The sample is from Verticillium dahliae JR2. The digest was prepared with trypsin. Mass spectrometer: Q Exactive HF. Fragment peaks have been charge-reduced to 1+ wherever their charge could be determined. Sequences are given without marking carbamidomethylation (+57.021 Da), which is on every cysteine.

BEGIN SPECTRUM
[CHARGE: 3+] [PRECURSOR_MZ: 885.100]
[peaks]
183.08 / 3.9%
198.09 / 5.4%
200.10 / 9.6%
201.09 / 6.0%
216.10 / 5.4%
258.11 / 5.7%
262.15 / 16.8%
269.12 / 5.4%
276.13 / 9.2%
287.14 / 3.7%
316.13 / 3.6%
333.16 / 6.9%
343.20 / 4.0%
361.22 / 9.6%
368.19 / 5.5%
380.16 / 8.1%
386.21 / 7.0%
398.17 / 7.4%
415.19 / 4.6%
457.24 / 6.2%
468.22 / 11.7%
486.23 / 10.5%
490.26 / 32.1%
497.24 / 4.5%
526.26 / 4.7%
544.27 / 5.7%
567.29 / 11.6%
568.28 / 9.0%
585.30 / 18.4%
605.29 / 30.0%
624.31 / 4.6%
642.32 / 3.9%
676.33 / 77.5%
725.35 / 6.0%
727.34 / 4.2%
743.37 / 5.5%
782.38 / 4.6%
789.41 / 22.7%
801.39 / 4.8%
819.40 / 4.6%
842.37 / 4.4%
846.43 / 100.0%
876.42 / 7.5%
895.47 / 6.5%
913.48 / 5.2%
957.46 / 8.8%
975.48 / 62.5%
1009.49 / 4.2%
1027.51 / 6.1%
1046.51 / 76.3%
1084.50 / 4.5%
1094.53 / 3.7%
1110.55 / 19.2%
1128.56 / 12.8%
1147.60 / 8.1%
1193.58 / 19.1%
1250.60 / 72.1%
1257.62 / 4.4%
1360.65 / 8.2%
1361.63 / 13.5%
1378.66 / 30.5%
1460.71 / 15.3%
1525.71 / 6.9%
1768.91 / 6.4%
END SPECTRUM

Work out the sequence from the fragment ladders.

The neutral mass of the precursor (m/z 885.100, 3+) is 2652.278 Da.

y ladder (C-terminus first), start = water + proton (19.018):
y2 262.15: +243.13 = possibly D + K, or R + S (order not shown)
y3 361.22: +99.07 = V
y4 490.26: +129.04 = E
y5 605.29: +115.03 = D
y6 676.33: +71.04 = A
y7 789.41: +113.08 = L/I
y8 846.43: +57.02 = G
y9 975.48: +129.05 = E
y10 1046.51: +71.03 = A
y11 1193.58: +147.07 = F
y12 1250.60: +57.02 = G
y13 1378.66: +128.06 = Q
Going from the last y ion to the whole peptide (MH+): 1274.63 = a gap of unknown composition

b ladder (N-terminus first), start = proton (1.007):
b2 200.10: +199.09 = possibly A + Q (order not shown)
b 415.19: +215.09 = possibly N + T, or Q + S (order not shown)
b 486.23: +71.04 = A
b 585.30: +99.07 = V
b 642.32: +57.02 = G
b 743.37: +101.05 = T
b 913.48: +170.11 = possibly A + V, or G + L/I (order not shown)
b 1027.51: +114.03 = N
b 1128.56: +101.05 = T
b 1460.71: +332.15 = a gap of unknown composition

From b 1128.56, y 1378.66 and the neutral mass: 147.07 = F

Partial sequence: {199.09}{215.09}AVGT{170.11}NTFQGFAEGLADEV{243.13}. Each L may be isoleucine.

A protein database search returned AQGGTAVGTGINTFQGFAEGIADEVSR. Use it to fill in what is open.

The gap of 199.09 is AQ, calculated 199.096.
The gap of 215.09 is GGT, calculated 215.091.
The gap of 170.11 is GI, calculated 170.106.
The gap of 243.13 is SR, calculated 243.133.
The peptide's calculated mass is 2652.278 Da.

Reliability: 99%
Peak assignments: 846.43 (y8); 676.33 (y6); 1046.51 (y10); 1250.60 (y12); 975.48 (y9); 490.26 (y4); 1378.66 (y13); 605.29 (y5); 789.41 (y7); 1110.55 (b13-H2O); 1193.58 (y11); 585.30 (b7); 262.15 (y2); 1460.71 (b16); 1361.63 (y13-NH3); 1128.56 (b13); 468.22 (b6-H2O); 567.29 (b7-H2O); 486.23 (b6); 361.22 (y3); 200.10 (b2); 276.13 (int(FQ)); 568.28 (b7-NH3); 957.46 (y9-H2O); 1360.65 (y13-H2O); 398.17 (b5-NH3); 386.21 (y7-H2O^2); 333.16 (int(FQG)); 895.47 (b11-H2O); 1027.51 (b12); 201.09 (int(AE)); 725.35 (b9-H2O); 258.11 (int(AEG)); 743.37 (b9); 216.10 (int(NT)); 198.09 (int(NT-H2O)); 913.48 (b11); 415.19 (b5); 624.31 (b8-H2O); 782.38 (b10-H2O); 1257.62 (b14-H2O); 183.08 (b2-NH3); 642.32 (b8); 287.14 (int(GGTA))